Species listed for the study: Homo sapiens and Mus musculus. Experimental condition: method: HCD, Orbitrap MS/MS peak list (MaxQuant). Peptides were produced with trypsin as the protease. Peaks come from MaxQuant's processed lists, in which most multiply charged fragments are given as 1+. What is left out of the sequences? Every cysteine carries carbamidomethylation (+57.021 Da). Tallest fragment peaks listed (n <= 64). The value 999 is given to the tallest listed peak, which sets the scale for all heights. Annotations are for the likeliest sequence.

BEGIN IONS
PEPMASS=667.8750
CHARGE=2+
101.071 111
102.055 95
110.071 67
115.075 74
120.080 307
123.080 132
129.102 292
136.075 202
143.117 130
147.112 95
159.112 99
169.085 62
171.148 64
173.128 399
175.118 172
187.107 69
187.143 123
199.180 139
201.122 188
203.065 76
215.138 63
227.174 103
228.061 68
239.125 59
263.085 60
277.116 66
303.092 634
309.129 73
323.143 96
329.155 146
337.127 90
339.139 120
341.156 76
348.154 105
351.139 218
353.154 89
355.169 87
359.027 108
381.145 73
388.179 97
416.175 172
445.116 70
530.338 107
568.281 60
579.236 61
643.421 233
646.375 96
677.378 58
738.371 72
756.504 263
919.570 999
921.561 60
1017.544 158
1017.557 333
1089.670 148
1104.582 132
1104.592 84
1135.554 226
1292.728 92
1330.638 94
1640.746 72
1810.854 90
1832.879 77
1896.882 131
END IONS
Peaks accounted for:
y7 919.570
b3 303.092
y6 756.504
y5 643.421
immonium Y 136.075
y1 175.118
b4 416.175
y9 1089.670
y4 530.338
a4 388.179
b2-H2O 228.061
b5 579.236
Peptide: [Carbamyl]-SDGIYIINLKR
Reliability: 0.90
Next best: n/a
PTMs: carbamylation on the N-terminus
Chemical formula: C59H99N17O18
Precursor error: +0.0 ppm
Matched intensity: 34%
Cleavages seen: 7 of 10
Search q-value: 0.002
Residues whose order the peaks leave open: S1-D2, N8-K10